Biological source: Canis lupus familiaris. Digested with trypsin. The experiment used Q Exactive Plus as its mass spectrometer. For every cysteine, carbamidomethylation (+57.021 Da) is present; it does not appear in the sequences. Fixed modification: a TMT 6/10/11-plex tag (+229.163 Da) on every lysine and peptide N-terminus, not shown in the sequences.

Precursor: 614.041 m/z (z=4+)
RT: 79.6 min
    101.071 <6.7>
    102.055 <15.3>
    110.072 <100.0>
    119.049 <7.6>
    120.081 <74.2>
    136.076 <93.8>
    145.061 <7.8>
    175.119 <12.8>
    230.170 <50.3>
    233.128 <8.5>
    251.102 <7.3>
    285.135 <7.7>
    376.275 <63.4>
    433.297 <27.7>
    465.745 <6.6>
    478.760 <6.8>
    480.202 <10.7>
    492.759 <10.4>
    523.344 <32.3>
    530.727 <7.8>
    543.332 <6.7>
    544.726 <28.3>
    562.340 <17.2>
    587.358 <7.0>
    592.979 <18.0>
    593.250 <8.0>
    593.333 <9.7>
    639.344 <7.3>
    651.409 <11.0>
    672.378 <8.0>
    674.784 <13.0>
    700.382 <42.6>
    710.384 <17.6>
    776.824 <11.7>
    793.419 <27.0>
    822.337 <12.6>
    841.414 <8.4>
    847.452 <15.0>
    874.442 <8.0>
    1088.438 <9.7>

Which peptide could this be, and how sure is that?
CACSNHEPYFGYSGAFK - secure, 99%

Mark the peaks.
{"Imm-H": 110.072, "Imm-Y": 136.076, "Imm-F": 120.081, "y1": 376.275, "cleaved tag": 230.170, "y2": 523.344, "b7++": 544.726, "Imm-E": 102.055, "b9++": 674.784, "b5": 822.337, "b11++": 776.824, "y4": 651.409, "b6++": 480.202, "b7": 1088.438, "b8++": 593.250, "int(SG)": 145.061, "int(YS)": 251.102}
Probable co-eluting peptide: GLGQDFHM(ox)ATLYSR (3+, m/z 614.31): y1 175.119, y5 639.344, b5 700.382, y6 710.384, b6 847.452